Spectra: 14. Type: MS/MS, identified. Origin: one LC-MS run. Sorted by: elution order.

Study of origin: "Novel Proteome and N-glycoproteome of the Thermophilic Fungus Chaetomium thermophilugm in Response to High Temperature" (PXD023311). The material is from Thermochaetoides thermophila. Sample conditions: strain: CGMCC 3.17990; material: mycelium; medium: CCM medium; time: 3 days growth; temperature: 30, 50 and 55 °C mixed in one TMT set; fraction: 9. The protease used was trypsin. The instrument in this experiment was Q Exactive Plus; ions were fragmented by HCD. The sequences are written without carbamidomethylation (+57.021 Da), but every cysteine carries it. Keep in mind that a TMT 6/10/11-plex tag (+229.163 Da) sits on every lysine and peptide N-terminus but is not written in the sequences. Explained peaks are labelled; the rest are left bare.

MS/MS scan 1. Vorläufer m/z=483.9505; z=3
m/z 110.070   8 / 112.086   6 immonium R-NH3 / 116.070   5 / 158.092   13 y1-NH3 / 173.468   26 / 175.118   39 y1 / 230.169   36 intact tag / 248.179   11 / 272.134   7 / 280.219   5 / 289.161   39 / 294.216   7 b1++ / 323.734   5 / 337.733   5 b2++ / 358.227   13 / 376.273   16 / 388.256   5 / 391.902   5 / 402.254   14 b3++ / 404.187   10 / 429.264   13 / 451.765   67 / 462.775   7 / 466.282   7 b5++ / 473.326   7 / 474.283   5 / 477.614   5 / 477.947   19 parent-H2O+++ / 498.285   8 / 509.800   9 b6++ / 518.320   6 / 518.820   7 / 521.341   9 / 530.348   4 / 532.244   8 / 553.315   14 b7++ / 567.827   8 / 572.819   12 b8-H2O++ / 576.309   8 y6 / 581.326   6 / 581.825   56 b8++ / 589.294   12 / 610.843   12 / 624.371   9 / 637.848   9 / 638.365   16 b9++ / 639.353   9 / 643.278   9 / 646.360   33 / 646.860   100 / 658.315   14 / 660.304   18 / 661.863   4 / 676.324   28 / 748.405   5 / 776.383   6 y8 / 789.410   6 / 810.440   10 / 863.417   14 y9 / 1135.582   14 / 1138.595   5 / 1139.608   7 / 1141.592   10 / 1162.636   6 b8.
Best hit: KSEAGSSGIR - 99%
Elemental formula: C55[13C]8H110N16[15N]2O20; Explained intensity: 31%

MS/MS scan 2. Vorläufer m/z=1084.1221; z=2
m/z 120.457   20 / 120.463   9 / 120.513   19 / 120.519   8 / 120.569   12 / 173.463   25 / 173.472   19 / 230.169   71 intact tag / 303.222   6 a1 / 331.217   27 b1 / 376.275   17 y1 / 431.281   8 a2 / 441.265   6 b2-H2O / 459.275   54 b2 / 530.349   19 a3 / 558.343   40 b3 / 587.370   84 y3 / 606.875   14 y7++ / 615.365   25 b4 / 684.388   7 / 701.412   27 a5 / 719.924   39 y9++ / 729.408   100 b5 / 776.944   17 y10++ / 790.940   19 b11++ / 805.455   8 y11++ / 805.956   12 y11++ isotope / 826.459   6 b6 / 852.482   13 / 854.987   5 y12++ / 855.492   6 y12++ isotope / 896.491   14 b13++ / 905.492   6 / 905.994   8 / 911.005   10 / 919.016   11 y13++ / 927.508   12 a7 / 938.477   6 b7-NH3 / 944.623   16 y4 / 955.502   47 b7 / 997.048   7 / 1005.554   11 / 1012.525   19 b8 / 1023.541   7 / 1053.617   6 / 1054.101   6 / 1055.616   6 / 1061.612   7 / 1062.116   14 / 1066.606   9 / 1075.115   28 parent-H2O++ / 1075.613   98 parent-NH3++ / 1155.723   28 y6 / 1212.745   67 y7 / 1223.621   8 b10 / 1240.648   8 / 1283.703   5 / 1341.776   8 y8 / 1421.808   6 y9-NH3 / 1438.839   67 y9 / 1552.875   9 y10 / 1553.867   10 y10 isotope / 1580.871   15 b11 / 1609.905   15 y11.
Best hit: TQVGNPEGPNKPNK - 99%
Elemental formula: C86[13C]12H162N23[15N]3O28; Explained intensity: 82%

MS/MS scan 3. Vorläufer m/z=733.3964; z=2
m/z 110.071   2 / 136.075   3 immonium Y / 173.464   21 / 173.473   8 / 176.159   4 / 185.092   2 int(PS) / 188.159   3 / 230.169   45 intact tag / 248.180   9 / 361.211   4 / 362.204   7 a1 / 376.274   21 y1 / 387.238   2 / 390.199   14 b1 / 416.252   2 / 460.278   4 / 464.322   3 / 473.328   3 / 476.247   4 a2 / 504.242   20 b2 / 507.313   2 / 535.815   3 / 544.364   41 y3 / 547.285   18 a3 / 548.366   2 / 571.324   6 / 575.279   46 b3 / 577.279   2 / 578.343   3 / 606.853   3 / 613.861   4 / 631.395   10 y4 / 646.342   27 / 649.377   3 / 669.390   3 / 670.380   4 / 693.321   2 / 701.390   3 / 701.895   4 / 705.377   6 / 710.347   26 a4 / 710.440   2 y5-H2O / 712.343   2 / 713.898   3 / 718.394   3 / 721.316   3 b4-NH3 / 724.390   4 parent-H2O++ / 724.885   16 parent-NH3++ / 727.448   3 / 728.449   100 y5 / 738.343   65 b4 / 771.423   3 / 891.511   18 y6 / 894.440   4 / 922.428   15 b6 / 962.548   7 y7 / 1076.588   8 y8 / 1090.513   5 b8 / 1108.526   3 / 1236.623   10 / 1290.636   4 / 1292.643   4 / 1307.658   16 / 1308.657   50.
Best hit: CNAYPSPAK - 99%
Elemental formula: C59[13C]8H106N14[15N]2O18S; Explained intensity: 67%

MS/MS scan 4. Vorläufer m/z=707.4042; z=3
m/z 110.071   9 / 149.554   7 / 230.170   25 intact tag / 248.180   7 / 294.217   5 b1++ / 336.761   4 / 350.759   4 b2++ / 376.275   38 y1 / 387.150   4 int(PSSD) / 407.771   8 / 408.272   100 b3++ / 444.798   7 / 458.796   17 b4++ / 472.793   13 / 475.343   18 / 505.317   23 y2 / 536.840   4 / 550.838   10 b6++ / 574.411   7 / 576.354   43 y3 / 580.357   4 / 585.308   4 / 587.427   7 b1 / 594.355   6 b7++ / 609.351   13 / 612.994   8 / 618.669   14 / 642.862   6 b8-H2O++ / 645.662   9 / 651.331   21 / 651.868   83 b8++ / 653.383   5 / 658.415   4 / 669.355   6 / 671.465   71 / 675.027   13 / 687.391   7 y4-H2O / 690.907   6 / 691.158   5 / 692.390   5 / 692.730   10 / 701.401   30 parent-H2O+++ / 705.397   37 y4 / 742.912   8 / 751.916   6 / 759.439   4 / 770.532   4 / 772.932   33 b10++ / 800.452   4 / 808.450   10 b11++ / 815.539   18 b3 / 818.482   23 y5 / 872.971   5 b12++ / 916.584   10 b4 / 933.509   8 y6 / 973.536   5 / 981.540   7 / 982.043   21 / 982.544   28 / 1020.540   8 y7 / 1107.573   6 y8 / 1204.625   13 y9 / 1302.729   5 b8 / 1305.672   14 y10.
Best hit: KIDTPSSDLEAEK - 99%
Elemental formula: C84[13C]12H161N18[15N]3O31; Explained intensity: 62%

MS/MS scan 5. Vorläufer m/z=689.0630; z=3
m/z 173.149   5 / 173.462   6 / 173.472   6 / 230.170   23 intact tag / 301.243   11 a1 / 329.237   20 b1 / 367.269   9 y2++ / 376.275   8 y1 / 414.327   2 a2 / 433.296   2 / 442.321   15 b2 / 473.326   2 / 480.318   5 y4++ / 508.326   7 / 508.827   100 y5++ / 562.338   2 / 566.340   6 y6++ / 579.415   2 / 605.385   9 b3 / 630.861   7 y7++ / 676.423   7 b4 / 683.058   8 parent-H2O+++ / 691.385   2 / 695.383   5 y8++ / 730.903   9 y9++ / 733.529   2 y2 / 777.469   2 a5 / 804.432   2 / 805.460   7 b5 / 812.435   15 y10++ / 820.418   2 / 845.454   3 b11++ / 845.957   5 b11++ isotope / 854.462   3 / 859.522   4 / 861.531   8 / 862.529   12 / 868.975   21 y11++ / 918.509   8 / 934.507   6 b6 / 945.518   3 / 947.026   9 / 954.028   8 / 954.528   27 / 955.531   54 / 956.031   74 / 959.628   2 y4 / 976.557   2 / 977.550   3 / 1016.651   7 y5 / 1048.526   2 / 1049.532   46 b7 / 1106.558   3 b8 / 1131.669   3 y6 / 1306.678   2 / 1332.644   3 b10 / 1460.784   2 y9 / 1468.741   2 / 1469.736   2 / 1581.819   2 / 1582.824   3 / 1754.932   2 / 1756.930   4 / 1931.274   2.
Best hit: VIYAEEDGPEKK - 99%
Elemental formula: C85[13C]12H156N17[15N]3O28; Explained intensity: 58%

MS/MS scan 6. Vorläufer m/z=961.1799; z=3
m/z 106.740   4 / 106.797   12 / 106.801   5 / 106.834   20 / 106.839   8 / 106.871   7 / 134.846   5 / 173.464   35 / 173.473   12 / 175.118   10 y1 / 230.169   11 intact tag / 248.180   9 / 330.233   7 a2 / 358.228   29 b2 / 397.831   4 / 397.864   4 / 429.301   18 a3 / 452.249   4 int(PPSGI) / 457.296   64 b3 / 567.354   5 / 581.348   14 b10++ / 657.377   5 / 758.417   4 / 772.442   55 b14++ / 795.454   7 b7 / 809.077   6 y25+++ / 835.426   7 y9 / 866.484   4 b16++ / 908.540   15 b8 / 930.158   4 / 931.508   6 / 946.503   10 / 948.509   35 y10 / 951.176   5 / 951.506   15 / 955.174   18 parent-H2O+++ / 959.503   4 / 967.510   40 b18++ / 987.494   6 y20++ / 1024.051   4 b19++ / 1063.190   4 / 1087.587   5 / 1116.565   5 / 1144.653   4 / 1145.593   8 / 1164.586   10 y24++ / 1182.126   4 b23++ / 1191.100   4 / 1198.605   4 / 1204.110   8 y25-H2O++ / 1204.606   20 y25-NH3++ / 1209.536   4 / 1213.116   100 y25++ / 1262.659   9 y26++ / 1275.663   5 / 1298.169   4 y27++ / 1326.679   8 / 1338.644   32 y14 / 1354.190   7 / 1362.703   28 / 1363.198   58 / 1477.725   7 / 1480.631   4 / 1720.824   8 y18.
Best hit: GAVPPSGIPRPVADTSSDIGTSAVSASR - 90%
Elemental formula: C119[13C]4H206N35[15N]O43; Explained intensity: 62%

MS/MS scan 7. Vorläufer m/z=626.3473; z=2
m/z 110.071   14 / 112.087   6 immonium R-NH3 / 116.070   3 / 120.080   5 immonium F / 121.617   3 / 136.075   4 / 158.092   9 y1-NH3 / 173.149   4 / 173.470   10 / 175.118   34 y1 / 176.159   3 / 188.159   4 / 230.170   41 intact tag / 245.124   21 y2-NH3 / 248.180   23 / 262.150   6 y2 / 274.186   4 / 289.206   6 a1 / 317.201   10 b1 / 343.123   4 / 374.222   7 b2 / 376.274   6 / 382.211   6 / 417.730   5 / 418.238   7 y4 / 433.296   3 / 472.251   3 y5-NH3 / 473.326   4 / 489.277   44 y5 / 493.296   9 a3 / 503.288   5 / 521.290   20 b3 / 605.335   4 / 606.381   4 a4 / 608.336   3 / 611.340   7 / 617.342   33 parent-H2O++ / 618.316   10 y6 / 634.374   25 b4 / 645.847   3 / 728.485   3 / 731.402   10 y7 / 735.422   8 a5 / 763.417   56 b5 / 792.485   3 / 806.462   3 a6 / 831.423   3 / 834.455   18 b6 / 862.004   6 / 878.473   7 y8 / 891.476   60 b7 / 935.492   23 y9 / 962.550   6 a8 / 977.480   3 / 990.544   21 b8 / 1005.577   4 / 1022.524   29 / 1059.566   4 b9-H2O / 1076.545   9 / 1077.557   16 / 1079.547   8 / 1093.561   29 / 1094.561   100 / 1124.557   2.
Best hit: SGFLEAGVSR - 99%
Elemental formula: C52[13C]4H91N14[15N]O17; Explained intensity: 61%

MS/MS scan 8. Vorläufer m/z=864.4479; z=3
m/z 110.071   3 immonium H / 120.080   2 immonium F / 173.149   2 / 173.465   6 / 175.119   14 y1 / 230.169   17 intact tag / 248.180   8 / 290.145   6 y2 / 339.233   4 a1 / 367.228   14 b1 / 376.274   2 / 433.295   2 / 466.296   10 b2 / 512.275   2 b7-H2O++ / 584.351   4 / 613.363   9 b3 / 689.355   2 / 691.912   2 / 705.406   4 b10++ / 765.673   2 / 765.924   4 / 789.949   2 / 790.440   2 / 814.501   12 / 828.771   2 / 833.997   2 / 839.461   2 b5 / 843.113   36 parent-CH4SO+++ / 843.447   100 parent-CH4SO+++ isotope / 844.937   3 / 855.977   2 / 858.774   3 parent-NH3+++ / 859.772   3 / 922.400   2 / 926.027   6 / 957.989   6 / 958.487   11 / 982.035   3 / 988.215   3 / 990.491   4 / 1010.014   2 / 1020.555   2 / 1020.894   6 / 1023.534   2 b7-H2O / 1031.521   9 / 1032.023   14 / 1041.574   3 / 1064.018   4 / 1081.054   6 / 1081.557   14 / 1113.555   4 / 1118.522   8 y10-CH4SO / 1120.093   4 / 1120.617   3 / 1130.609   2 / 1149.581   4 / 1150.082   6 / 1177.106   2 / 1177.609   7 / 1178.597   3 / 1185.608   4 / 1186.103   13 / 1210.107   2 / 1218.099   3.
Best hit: HVFPETTIVRPAPM(ox)FGFEDR - 90%
Elemental formula: C116[13C]4H180N29[15N]O32S; Explained intensity: 52%

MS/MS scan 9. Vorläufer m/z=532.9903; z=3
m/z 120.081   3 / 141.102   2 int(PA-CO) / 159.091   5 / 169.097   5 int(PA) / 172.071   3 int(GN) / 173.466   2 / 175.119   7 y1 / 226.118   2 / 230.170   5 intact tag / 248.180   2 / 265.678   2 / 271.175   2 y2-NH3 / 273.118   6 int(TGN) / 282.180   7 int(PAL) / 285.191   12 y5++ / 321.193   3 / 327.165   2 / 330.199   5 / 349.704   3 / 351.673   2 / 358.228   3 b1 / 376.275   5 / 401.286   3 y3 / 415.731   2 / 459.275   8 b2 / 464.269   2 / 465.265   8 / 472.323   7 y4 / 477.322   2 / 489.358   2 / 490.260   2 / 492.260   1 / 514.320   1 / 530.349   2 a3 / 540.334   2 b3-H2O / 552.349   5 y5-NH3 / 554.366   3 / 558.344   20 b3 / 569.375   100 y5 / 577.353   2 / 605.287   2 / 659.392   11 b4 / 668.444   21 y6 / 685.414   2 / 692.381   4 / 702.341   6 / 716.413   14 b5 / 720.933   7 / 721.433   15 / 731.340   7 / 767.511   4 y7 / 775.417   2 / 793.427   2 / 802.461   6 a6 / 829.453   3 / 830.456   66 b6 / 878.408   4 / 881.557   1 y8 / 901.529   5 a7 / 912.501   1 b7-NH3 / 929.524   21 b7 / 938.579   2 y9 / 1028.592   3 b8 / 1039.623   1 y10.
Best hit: QTVTGNVVPALIR - 99%
Elemental formula: C68[13C]4H126N19[15N]O20; Explained intensity: 75%

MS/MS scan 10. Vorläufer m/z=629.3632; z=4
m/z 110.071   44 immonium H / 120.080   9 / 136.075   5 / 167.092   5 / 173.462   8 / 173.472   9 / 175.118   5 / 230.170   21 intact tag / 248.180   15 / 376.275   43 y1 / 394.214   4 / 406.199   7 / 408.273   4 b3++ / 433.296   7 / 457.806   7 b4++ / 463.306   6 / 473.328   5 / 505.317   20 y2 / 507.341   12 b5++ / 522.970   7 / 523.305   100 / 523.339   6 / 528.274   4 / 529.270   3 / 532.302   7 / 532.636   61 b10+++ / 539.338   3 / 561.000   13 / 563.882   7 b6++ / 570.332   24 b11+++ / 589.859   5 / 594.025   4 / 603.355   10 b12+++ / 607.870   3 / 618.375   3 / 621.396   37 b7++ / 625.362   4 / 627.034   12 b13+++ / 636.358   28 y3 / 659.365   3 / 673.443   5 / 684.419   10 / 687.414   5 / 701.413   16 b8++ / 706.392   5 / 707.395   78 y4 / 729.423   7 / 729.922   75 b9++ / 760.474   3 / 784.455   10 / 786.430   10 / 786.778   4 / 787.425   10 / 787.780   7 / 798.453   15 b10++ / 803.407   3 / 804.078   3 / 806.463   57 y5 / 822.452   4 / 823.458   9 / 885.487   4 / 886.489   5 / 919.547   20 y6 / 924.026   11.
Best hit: VKEVVLDCGHLVAMEK - 99%
Elemental formula: C103[13C]12H195N24[15N]3O30S2; Explained intensity: 62%

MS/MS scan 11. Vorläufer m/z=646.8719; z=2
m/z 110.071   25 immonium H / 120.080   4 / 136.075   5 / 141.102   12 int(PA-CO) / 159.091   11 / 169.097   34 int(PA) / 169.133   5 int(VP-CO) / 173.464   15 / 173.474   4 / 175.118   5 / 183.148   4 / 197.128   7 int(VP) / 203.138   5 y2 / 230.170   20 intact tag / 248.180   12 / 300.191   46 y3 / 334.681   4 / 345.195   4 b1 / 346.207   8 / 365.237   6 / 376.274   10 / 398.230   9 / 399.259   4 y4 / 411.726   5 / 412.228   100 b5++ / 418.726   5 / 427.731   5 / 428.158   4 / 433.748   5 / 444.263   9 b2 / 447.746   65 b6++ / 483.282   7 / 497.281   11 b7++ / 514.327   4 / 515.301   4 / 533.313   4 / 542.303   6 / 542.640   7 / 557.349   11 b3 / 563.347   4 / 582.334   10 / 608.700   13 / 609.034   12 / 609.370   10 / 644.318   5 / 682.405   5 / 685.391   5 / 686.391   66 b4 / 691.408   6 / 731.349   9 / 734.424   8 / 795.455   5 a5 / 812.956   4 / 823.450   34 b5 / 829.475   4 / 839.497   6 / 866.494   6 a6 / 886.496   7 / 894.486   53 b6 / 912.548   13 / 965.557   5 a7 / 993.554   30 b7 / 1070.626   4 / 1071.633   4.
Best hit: DVIEHAVPAL - 99%
Elemental formula: C56[13C]4H98N13[15N]O17; Explained intensity: 66%

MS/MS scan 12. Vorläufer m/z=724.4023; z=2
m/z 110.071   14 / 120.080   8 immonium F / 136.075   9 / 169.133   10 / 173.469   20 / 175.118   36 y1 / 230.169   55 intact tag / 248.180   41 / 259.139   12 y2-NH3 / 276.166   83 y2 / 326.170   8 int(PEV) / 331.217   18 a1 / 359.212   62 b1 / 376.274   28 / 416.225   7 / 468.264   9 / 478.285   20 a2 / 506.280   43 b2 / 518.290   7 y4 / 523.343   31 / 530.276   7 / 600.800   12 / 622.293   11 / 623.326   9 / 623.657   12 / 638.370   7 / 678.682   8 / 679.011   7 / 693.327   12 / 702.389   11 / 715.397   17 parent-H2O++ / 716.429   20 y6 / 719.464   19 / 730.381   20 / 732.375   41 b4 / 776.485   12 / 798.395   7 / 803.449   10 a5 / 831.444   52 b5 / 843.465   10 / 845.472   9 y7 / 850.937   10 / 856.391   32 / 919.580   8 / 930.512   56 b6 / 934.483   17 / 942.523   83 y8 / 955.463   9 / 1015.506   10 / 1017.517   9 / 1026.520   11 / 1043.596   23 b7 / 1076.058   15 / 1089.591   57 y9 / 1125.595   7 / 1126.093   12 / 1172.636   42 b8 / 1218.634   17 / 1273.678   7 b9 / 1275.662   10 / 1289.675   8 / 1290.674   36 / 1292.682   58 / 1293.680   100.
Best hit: EFPEVVLETR - 99%
Elemental formula: C63[13C]4H107N14[15N]O20; Explained intensity: 52%

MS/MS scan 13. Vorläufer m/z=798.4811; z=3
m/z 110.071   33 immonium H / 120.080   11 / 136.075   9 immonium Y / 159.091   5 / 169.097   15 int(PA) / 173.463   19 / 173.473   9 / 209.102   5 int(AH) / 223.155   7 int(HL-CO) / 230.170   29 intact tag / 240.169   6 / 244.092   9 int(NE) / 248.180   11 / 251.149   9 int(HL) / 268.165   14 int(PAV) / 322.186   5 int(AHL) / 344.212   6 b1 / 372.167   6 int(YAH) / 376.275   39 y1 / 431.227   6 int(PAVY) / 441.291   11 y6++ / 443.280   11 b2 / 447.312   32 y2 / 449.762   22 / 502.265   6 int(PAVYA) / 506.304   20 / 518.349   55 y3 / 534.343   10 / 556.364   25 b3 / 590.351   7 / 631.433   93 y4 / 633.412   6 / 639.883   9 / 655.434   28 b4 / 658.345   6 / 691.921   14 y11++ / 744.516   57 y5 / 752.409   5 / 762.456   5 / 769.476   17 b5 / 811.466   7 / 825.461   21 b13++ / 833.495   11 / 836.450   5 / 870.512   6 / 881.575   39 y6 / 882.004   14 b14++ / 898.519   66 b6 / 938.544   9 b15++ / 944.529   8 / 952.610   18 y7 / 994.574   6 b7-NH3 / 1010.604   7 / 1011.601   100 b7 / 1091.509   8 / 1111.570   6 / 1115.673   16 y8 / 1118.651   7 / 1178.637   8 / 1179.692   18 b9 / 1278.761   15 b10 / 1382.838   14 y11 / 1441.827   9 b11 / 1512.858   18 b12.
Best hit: NVLVNELPAVYAHLLAAK - 99%
Elemental formula: C106[13C]8H187N25[15N]2O28; Explained intensity: 80%

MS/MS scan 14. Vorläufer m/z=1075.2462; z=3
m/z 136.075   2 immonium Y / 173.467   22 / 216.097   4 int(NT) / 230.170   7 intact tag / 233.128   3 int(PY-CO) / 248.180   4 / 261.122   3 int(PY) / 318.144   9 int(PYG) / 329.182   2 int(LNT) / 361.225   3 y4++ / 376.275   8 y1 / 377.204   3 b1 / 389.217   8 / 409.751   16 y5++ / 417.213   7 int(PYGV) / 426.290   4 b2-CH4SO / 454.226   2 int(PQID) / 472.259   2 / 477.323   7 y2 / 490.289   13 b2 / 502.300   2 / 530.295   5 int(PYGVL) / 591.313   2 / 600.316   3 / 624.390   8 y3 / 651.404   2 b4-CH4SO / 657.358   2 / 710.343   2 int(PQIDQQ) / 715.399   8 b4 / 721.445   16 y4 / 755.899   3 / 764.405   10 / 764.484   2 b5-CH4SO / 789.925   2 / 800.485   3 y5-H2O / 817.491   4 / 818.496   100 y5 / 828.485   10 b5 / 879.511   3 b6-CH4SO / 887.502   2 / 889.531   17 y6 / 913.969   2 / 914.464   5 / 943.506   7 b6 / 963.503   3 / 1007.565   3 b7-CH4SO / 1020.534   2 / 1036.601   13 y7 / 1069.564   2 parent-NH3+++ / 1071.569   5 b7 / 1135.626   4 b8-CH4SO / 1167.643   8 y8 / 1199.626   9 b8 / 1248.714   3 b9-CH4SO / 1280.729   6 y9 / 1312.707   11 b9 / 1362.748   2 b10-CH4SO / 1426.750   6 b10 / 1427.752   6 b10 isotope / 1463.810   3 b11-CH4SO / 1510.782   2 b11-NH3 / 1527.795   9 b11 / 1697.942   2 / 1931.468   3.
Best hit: M(ox)IPQIDQQLNTPYGVLMFAPPFTK - 99%
Elemental formula: C144[13C]8H237N31[15N]2O39S2; Explained intensity: 81%